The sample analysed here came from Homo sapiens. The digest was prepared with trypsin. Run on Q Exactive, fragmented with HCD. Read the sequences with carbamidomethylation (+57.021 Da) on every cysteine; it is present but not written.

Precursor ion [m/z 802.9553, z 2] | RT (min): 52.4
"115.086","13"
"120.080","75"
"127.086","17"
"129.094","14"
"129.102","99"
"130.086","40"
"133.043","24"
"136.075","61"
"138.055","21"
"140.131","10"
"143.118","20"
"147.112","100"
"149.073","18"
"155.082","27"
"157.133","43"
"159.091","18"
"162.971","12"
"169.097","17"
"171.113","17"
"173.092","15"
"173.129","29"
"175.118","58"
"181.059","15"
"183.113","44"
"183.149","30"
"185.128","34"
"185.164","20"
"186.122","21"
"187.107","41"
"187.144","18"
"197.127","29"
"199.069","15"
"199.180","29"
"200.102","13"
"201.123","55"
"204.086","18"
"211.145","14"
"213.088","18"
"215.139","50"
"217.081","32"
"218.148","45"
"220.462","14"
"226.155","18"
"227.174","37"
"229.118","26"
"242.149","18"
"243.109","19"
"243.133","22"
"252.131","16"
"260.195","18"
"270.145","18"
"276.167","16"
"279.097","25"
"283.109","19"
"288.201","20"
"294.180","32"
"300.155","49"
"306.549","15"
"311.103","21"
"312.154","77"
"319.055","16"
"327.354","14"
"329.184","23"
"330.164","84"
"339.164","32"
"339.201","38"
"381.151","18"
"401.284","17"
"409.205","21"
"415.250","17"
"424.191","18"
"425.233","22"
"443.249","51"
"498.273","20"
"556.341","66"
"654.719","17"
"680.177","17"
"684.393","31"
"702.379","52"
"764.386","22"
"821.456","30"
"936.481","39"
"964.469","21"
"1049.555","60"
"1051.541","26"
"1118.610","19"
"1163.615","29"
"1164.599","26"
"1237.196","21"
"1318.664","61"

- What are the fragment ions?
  {"y1-H2O": 129.102, "y1-NH3": 130.086, "y1": 147.112, "a2": 173.129, "b2-H2O": 183.113, "b2": 201.123, "y2": 218.148, "b3-H2O": 312.154, "y3-NH3": 329.184, "b3": 330.164, "internal PIQ": 339.201, "internal DHGA": 381.151, "a4": 415.250, "b4-H2O": 425.233, "b4": 443.249, "y7": 684.393, "y8": 821.456, "y9": 936.481, "b10": 1049.555}

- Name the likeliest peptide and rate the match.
  ISEILLDHGAPIQAK
Confidence in the match: 99%

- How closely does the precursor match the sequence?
  m/z (calc) = 802.9540; error = +1.7 ppm.

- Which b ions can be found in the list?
  b2, b3, b4 and b10.

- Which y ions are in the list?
  y1, y2, y7, y8 and y9.

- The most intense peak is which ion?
  The identity of the m/z 147.112 peak is y1: the last residue (K), charge 1+.